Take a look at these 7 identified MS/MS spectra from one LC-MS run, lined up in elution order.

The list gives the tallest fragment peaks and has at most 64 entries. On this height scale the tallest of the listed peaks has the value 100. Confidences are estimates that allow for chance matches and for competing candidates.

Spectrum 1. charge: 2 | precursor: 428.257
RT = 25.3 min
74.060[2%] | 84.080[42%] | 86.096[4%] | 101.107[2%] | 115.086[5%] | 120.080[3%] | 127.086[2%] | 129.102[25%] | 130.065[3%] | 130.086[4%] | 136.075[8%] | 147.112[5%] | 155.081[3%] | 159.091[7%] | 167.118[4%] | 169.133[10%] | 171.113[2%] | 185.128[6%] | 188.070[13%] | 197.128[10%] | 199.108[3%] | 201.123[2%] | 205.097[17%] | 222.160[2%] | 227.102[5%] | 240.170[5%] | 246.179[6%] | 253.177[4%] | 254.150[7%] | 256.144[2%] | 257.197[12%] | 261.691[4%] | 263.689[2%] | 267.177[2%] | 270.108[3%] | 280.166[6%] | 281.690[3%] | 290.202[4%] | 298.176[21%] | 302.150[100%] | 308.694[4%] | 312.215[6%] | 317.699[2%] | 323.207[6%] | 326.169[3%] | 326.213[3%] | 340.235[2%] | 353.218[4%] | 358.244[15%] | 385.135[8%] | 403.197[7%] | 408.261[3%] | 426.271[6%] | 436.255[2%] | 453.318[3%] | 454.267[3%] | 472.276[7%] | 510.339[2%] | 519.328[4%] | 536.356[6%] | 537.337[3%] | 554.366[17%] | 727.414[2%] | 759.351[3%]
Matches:
1. KKPVTPW	confident
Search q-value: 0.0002 | Neutral mass: 854.499 Da | Termini: one end was not made by the enzyme | Stretches of unproven order: P3-V4
Annotated peaks: 302.15 [y2+], 84.08 [imm K-NH3], 298.18 [int(PVT)], 554.37 [b5+], 205.10 [y1+], 257.20 [b2+], 403.20 [y3+], 159.09 [imm W], 426.27 [int(KPVT)], 280.17 [int(PVT-H2O)], 536.36 [b5-H2O+], 240.17 [b2-NH3+], 537.34 [b5-NH3+], 326.21 [b6++], 453.32 [b4+], 727.41 [y6+], 101.11 [a1+], 317.70 [b6-NH3++], 74.06 [imm T]

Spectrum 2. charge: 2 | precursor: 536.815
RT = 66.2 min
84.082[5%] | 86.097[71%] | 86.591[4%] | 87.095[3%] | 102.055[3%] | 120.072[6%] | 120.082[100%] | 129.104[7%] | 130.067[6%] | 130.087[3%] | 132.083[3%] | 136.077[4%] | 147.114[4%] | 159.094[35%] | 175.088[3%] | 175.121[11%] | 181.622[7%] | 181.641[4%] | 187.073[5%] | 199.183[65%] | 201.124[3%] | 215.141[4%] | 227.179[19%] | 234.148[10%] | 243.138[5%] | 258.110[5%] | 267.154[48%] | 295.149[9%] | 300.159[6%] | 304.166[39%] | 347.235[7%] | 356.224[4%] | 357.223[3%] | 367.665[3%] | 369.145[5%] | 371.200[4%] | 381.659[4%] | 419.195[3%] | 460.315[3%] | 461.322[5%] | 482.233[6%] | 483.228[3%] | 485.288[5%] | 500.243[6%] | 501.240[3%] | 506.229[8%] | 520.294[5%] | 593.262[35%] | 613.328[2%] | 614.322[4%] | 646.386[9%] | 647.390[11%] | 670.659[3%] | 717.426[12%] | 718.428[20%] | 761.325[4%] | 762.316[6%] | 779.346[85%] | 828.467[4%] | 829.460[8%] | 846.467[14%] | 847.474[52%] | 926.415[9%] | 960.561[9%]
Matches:
1. LLEAGELISK	fairly confident
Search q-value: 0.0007 | Neutral mass: 1071.615 Da | Termini: one end was not made by the enzyme | Stretches of unproven order: G5-E6
Annotated peaks: 86.10 [imm L/I], 199.18 [a2+], 227.18 [b2+], 846.47 [y8+], 717.43 [y7+], 234.15 [y2+], 646.39 [y6+], 347.24 [y3+], 129.10 [y1-H2O+], 300.16 [int(GEL)], 258.11 [int(EAG)], 84.08 [imm K-NH3], 371.20 [int(LEAG)], 356.22 [b3+], 828.47 [y8-H2O+], 147.11 [y1+], 130.09 [y1-NH3+], 102.06 [imm E], 460.32 [y4+], 613.33 [b6+]

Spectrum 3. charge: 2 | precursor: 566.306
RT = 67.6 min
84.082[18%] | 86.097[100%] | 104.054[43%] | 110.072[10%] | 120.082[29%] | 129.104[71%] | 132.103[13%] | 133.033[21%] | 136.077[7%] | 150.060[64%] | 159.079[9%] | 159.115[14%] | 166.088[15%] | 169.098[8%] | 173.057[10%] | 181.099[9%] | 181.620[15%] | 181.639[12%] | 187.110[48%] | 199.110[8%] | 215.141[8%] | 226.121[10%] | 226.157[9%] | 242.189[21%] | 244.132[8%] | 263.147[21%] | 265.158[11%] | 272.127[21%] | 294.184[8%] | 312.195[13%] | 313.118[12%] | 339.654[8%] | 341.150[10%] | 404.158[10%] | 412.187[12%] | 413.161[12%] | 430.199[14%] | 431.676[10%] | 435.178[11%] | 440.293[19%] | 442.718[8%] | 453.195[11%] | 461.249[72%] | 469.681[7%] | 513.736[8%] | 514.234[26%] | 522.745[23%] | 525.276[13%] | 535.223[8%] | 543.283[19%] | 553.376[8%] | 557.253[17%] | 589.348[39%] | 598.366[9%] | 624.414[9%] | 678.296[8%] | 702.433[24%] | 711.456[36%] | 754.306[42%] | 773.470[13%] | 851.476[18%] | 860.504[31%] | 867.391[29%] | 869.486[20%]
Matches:
1. GDVSALKPTIM	confident
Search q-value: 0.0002 | Neutral mass: 1130.597 Da | Termini: one end was not made by the enzyme | Stretches of unproven order: G1-D2, P8-T9
Annotated peaks: 86.10 [imm L/I], 461.25 [y4+], 150.06 [y1+], 187.11 [int(VS)], 104.05 [imm M], 589.35 [y5+], 860.50 [y8+], 702.43 [y6+], 242.19 [int(LK)], 272.13 [b3+], 263.15 [y2+], 869.49 [b9+], 440.29 [int(LKPT)], 543.28 [b6+], 84.08 [imm K-NH3], 851.48 [b9-H2O+], 430.20 [b5+], 159.12 [int(VS-CO)], 312.20 [int(PTI)], 773.47 [y7+], 525.28 [b6-H2O+], 412.19 [b5-H2O+], 173.06 [b2+], 341.15 [b4-H2O+], 159.08 [int(SA)], 226.16 [int(KP)], 181.10 [int(PT-H2O)], 244.13 [a3+], 215.14 [int(TI)], 294.18 [int(PTI-H2O)], 169.10 [int(VS-H2O)], 199.11 [int(PT)]

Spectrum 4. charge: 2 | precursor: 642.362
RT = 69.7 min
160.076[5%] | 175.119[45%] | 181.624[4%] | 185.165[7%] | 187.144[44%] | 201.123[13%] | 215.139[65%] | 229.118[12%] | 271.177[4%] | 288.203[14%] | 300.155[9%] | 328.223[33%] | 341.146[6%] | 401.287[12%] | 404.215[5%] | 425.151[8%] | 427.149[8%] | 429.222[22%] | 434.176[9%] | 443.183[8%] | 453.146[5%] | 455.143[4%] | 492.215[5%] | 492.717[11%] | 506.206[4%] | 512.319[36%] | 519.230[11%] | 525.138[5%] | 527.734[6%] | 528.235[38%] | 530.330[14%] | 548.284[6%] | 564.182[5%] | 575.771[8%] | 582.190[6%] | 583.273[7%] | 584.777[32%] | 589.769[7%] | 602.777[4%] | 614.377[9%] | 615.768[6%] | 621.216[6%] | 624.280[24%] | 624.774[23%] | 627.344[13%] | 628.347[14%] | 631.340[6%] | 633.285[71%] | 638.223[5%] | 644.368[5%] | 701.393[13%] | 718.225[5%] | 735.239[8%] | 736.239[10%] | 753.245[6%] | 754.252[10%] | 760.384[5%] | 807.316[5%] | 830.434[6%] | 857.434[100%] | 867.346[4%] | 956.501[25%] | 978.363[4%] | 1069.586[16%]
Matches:
1. TLIVPENLEGAK	confident
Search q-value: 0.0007 | Neutral mass: 1282.709 Da | Termini: one end was not made by the enzyme | Stretches of unproven order: T1-L2, N7-L8, E9-K12
Annotated peaks: 857.43 [y8+], 215.14 [b2+], 187.14 [a2+], 328.22 [b3+], 956.50 [y9+], 429.22 [y8++], 1069.59 [y10+], 201.12 [y2-NH3+], 300.16 [int(LEG)], 583.27 [int(PENLE)], 341.15 [int(PEN)], 631.34 [y6+], 404.22 [y4+], 760.38 [y7+]

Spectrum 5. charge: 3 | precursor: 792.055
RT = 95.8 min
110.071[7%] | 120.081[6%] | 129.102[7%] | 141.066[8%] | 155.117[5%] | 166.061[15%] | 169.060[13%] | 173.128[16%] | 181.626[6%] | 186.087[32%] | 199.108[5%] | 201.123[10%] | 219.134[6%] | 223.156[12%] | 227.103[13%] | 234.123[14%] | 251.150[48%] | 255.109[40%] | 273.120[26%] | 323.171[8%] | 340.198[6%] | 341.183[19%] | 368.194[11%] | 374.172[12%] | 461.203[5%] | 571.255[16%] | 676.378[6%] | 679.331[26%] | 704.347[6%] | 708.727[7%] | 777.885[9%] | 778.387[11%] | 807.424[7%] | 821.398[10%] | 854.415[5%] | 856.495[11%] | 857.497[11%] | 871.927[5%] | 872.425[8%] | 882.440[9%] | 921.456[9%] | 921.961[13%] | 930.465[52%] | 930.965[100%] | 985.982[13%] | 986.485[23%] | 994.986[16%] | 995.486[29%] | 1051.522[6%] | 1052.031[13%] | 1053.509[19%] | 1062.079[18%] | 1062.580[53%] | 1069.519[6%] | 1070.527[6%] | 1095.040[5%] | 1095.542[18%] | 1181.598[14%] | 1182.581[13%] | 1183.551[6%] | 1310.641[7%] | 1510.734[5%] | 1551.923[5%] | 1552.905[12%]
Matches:
1. ANSIEPPRLPDDFDKPEFSTV	fairly confident
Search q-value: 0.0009 | Neutral mass: 2373.143 Da | Termini: one end was not made by the enzyme | Stretches of unproven order: A1-N2, P6-D12, F13-D14, P16-S19, T20-V21
Annotated peaks: 930.97 [y16++ isotope], 930.47 [y16++], 255.11 [b3-H2O+], 186.09 [b2+], 995.49 [y17++ isotope], 273.12 [b3+], 679.33 [y6+], 986.49 [y17-H2O++ isotope], 341.18 [int(DKP)], 994.99 [y17++], 921.96 [y16-H2O++ isotope], 169.06 [b2-NH3+], 1052.03 [y18++ isotope], 985.98 [y17-H2O++], 374.17 [int(PEF)], 368.19 [b4-H2O+], 201.12 [y2-H2O+], 921.46 [y16-H2O++], 807.42 [y7+], 120.08 [imm F], 219.13 [y2+], 1070.53 [y9+ isotope], 676.38 [int(PPRLPD)], 1051.52 [y18++], 1069.52 [y9+], 1095.04 [y19++], 461.20 [int(PEFS)]

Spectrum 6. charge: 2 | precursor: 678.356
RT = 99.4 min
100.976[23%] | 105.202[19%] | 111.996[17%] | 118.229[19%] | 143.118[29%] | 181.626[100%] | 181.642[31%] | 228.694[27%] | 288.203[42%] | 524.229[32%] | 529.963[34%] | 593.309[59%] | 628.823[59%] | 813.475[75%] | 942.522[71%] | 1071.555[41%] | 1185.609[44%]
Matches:
1. VANEEFQHILR	confident
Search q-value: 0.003 | Neutral mass: 1354.697 Da | Termini: one end was not made by the enzyme | Stretches of unproven order: F6-I9, L10-R11
Annotated peaks: 813.48 [y6+], 942.52 [y7+], 628.82 [y10++], 593.31 [y9++], 1185.61 [y9+], 288.20 [y2+], 1071.56 [y8+], 143.12 [a2+]

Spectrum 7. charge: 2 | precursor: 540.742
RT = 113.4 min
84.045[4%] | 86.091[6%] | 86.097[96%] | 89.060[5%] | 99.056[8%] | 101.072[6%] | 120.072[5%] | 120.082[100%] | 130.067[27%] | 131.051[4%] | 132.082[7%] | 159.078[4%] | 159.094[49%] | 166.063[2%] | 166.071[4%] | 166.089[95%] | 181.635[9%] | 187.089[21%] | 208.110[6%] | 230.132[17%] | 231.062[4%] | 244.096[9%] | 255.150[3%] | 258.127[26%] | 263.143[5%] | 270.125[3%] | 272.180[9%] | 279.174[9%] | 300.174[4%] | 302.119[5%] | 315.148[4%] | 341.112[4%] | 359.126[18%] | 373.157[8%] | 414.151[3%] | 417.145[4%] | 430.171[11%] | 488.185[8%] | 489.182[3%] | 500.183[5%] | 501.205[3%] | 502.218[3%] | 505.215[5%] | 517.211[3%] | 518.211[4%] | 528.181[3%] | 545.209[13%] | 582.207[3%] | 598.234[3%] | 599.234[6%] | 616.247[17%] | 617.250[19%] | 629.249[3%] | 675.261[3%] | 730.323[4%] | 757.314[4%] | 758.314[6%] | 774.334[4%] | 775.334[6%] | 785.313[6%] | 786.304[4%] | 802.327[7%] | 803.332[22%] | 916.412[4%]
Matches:
1. AWDDQWIF	confident
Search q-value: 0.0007 | Neutral mass: 1079.469 Da | Termini: one end was not made by the enzyme | Stretches of unproven order: A1-W2
Annotated peaks: 120.08 [imm F], 86.10 [imm L/I], 166.09 [y1+], 159.09 [imm W], 258.13 [b2+], 359.13 [int(DDQ)], 616.25 [b5+], 230.13 [a2+], 545.21 [int(WDDQ)], 244.10 [int(DQ)], 272.18 [int(WI-CO)], 279.17 [y2+], 373.16 [b3+], 488.19 [b4+], 802.33 [b6+], 101.07 [imm Q], 302.12 [int(WD)], 231.06 [int(DD)], 300.17 [int(WI)], 417.15 [int(WDD)], 315.15 [int(QW)], 84.05 [imm Q-NH3], 774.33 [a6+], 598.23 [b5-H2O+]

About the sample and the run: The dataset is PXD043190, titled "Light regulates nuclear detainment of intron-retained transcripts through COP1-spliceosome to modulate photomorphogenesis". Sampled organism(s): Arabidopsis thaliana. Sample details: genotype: DCS2 overexpression (YFP tag); treatment: immunoprecipitation bait DCS2 (YFP tag). The digesting enzyme was trypsin. Fragmentation was carried out by HCD, with Orbitrap Fusion as the instrument.